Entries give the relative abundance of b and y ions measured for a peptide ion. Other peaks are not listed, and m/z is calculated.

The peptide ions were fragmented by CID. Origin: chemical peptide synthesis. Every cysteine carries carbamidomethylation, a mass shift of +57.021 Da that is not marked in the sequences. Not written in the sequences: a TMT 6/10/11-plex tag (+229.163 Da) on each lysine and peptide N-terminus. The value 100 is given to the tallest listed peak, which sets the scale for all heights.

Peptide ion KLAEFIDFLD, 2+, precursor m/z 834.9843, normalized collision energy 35
  (524.334, 10.0) "b5++"
  (580.876, 11.0) "b6++"
  (587.428, 3.0) "b1+"
  (638.389, 100.0) "b7++"
  (700.512, 2.0) "b2+"
  (711.924, 66.0) "b8++"
  (768.466, 25.0) "b9++"
  (769.377, 13.0) "y6+"
  (771.549, 3.0) "b3+"
  (900.592, 3.0) "b4+"
  (1047.660, 3.0) "b5+"
  (1160.744, 3.0) "b6+"
  (1275.771, 2.0) "b7+"
  (1422.840, 1.0) "b8+"

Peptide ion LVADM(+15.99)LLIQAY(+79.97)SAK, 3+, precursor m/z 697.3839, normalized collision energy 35
  (343.254, 3.0) "b1+"
  (376.276, 100.0) "y1+"
  (389.191, 2.0) "y4++"
  (424.709, 22.0) "y5++"
  (442.323, 3.0) "b2+"
  (447.313, 35.0) "y2+"
  (488.739, 65.0) "y6++"
  (513.360, 6.0) "b3+"
  (534.345, 48.0) "y3+"
  (545.281, 48.0) "y7++"
  (601.823, 8.0) "y8++"
  (628.387, 3.0) "b4+"
  (658.365, 86.0) "y9++"
  (731.883, 3.0) "y10++"
  (775.422, 10.0) "b5+"
  (777.375, 64.0) "y4+"
  (789.396, 2.0) "y11++"
  (848.412, 88.0) "y5+"
  (888.506, 23.0) "b6+"
  (976.470, 7.0) "y6+"
  (1001.590, 55.0) "b7+"
  (1089.554, 7.0) "y7+"
  (1114.674, 93.0) "b8+"
  (1242.733, 27.0) "b9+"

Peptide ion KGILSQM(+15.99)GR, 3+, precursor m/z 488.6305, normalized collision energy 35
  (175.119, 7.1) "y1+"
  (232.140, 6.0) "y2+"
  (294.218, 26.2) "b1++"
  (322.728, 29.8) "b2++"
  (379.176, 100.0) "y3+"
  (410.721, 2.4) "y7++"
  (435.812, 72.6) "b4++"
  (439.232, 91.7) "y8++"
  (507.234, 3.6) "y4+"
  (543.358, 75.0) "b6++"
  (587.428, 6.0) "b1+"
  (594.266, 17.9) "y5+"
  (616.875, 46.4) "b7++"
  (644.450, 28.6) "b2+"
  (645.386, 48.8) "b8++"
  (707.350, 27.4) "y6+"
  (757.534, 2.4) "b3+"
  (820.435, 2.4) "y7+"
  (877.456, 7.1) "y8+"

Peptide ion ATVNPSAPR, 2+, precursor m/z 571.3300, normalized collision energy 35
  (175.119, 15.0) "y1+"
  (215.624, 1.0) "y4++"
  (264.150, 2.0) "y5++"
  (272.172, 21.0) "y2+"
  (301.207, 35.0) "b1+"
  (321.172, 2.0) "y6++"
  (343.209, 10.0) "y3+"
  (402.255, 26.0) "b2+"
  (430.241, 4.0) "y4+"
  (501.323, 38.0) "b3+"
  (527.294, 61.0) "y5+"
  (615.366, 95.0) "b4+"
  (641.337, 28.0) "y6+"
  (712.419, 8.0) "b5+"
  (740.405, 35.0) "y7+"
  (799.451, 37.0) "b6+"
  (841.453, 69.0) "y8+"
  (870.488, 100.0) "b7+"
  (967.541, 15.0) "b8+"

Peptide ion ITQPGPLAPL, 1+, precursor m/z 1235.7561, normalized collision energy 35
  (444.302, 3.0) "b2+"
  (572.361, 31.0) "b3+"
  (664.403, 21.0) "y7+"
  (669.413, 2.0) "b4+"
  (726.435, 11.0) "b5+"
  (792.461, 2.0) "y8+"
  (823.488, 2.0) "b6+"
  (893.509, 2.0) "y9+"
  (936.572, 36.0) "b7+"
  (1007.609, 100.0) "b8+"
  (1104.661, 3.0) "b9+"